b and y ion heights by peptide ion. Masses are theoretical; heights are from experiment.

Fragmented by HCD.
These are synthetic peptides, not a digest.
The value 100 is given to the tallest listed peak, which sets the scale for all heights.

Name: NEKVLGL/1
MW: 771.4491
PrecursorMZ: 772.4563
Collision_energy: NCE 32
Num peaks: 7
244.09 29 b2
302.21 3 y3
372.19 36 b3
471.26 100 b4
529.37 12 y5
584.34 35 b5
641.36 8 b6

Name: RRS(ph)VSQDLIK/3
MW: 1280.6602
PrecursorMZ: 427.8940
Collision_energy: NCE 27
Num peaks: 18
147.11 26 y1
157.11 1 b2^2+
240.61 10 b3^2+
260.20 4 y2
290.14 1 b4^2+
333.66 2 b5^2+
373.28 6 y3
397.69 4 b6^2+
455.20 100 b7^2+
488.31 2 y4
511.74 37 b8^2+
568.28 5 b9^2+
579.28 1 b4
616.37 2 y5
703.40 5 y6
802.47 3 y7
909.39 3 b7
1022.48 3 b8

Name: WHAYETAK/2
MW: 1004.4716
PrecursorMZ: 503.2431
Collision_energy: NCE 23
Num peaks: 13
147.11 14 y1
218.15 6 y2
319.20 11 y3
324.15 77 b2
395.18 12 b3
410.20 66 y7^2+
448.24 1 y4
611.30 16 y5
682.34 100 y6
687.29 6 b5
788.34 3 b6
819.40 17 y7
859.37 9 b7

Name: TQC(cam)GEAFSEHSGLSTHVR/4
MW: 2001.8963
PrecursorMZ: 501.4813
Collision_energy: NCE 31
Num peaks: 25
175.12 26 y1
206.13 7 y3^2+
230.11 64 b2
274.19 7 y2
331.85 12 y9^3+
390.14 6 b3
403.87 13 y11^3+
411.25 19 y3
428.74 13 y8^2+
452.89 15 y12^3+
476.57 15 y13^3+
497.26 38 y9^2+
512.29 15 y4
561.79 14 y10^2+
591.94 43 y16^3+
599.33 31 y5
605.30 65 y11^2+
646.25 26 b12^2+
678.84 86 y12^2+
714.35 100 y13^2+
769.43 29 y7
778.88 29 y14^2+
807.39 46 y15^2+
856.46 42 y8
993.52 8 y9

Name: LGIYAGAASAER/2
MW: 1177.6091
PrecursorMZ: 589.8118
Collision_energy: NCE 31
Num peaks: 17
171.11 7 b2
175.12 8 y1
284.20 26 b3
304.16 1 y2
375.20 3 y3
447.26 3 b4
448.22 4 y9^2+
462.23 12 y4
504.76 1 y10^2+
518.30 3 b5
533.27 21 y5
604.30 14 y6
661.33 100 y7
732.36 81 y8
895.43 69 y9
1008.51 3 y10
1065.53 9 y11

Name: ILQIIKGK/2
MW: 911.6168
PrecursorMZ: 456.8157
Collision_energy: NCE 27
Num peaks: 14
147.11 2 y1
204.13 8 y2
227.18 36 b2
332.23 12 y3
343.73 17 y6^2+
355.23 23 b3
400.27 32 y7^2+
445.31 22 y4
468.32 6 b4
558.40 45 y5
581.40 2 b5
686.46 100 y6
766.52 1 b7
799.54 26 y7

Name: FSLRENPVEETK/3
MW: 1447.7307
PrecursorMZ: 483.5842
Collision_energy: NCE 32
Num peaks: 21
147.11 23 y1
189.11 2 y3^2+
235.11 12 b2
248.16 60 y2
252.65 1 b4^2+
351.69 29 y6^2+
374.19 11 b6^2+
377.20 11 y3
422.72 7 b7^2+
504.29 3 b4
506.25 47 y4
551.28 7 y9^2+
601.30 5 b10^2+
605.31 18 y5
607.82 46 y10^2+
633.34 8 b5
651.34 100 y11^2+
702.37 23 y6
747.38 57 b6
816.41 1 y7
945.45 1 y8

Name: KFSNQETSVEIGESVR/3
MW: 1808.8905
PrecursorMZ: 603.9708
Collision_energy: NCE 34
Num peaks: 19
175.12 18 y1
274.19 2 y2
361.22 22 y3
367.68 3 b6^2+
418.20 4 b7^2+
490.26 16 y4
547.28 100 y5
605.30 9 b5
660.37 52 y6
734.35 8 b6
789.41 49 y7
818.40 3 b15^2+
835.39 7 b7
888.48 10 y8
922.43 14 b8
975.51 10 y9
1021.49 7 b9
1076.56 3 y10
1150.54 14 b10

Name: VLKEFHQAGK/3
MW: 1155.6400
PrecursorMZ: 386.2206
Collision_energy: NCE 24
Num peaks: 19
147.11 4 y1
204.13 7 y2
213.16 11 b2
270.65 3 y5^2+
275.17 8 y3
344.18 8 y6^2+
377.72 2 b6^2+
403.23 9 y4
408.70 7 y7^2+
441.75 3 b7^2+
470.30 3 b4
472.75 100 y8^2+
477.26 1 b8^2+
505.77 3 b9^2+
529.29 66 y9^2+
540.29 8 y5
687.36 13 y6
754.42 2 b6
816.40 25 y7

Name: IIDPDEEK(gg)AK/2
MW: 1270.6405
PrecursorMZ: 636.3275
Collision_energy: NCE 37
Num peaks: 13
147.11 8 y1
218.15 6 y2
227.18 21 b2
342.20 11 b3
460.29 33 y3
465.73 30 y7^2+
523.24 1 y8^2+
589.33 21 y4
718.37 34 y5
833.40 39 y6
930.45 100 y7
1045.48 34 y8
1158.56 5 y9

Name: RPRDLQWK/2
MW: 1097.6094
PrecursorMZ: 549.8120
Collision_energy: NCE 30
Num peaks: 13
147.11 40 y1
254.16 21 b2
263.15 15 b4^2+
333.19 30 y2
383.72 28 b6^2+
410.26 9 b3
476.76 47 b7^2+
525.29 64 b4
574.33 100 y4
689.36 8 y5
766.43 9 b6
845.46 9 y6
942.52 23 y7

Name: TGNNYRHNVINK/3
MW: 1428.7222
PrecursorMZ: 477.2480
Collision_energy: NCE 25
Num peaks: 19
131.08 11 y2^2+
147.11 17 y1
159.08 23 b2
261.16 15 y2
353.67 5 b6^2+
362.71 7 y6^2+
374.24 13 y3
422.20 8 b7^2+
440.76 5 y7^2+
473.31 7 y4
479.22 25 b8^2+
522.29 16 y8^2+
528.75 24 b9^2+
579.31 41 y9^2+
585.29 27 b10^2+
587.35 8 y5
636.33 95 y10^2+
642.32 38 b11^2+
664.84 100 y11^2+